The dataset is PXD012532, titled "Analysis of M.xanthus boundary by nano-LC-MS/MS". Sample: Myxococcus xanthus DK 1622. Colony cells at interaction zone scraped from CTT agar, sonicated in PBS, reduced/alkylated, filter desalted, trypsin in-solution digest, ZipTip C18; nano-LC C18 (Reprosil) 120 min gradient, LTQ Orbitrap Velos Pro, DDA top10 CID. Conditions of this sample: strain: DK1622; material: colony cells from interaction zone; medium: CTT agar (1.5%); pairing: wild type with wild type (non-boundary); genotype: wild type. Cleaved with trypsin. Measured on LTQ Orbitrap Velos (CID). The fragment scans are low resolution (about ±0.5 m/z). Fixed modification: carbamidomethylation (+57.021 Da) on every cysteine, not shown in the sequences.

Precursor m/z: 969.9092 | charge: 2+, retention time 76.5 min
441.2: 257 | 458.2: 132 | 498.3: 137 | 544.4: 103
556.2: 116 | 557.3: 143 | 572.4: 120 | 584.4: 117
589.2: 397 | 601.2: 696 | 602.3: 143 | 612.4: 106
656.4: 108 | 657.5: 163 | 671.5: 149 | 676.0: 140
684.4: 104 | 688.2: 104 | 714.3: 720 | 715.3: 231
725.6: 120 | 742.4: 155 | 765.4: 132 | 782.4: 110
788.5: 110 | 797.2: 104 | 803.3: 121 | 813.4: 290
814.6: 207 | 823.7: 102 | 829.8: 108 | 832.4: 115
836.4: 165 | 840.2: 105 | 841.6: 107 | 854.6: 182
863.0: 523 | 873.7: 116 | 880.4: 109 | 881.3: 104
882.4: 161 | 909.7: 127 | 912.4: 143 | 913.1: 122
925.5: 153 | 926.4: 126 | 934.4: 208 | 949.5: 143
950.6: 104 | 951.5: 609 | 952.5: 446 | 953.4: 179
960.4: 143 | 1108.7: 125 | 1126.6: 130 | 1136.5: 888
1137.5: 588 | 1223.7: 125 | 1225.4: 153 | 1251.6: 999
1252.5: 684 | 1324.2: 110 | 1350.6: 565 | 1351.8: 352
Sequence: DVMNEVDYCVLCHER
Confidence in the match: confident, 99%
Mass error: -1.6 ppm
Bonds covered: 9 of 14
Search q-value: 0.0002
Protein match: FAD-binding FR-type domain-containing protein (MXAN_5336, Q1D1I7)
Protein positions: 309-323
Residues the ladder does not order: M3-E5, Y8-C9, H13-R15
Fragment ions: {"441.2": "y3", "589.2": "b5", "601.2": "y4", "602.3": "y4 13C", "676.0": "y10++", "688.2": "b6", "714.3": "y5", "715.3": "y5 13C", "803.3": "b7", "813.4": "y6", "863.0": "y13++", "912.4": "y14++", "1136.5": "y8", "1137.5": "y8 13C", "1225.4": "b10", "1251.6": "y9", "1252.5": "y9 13C", "1350.6": "y10", "1351.8": "y10 13C"}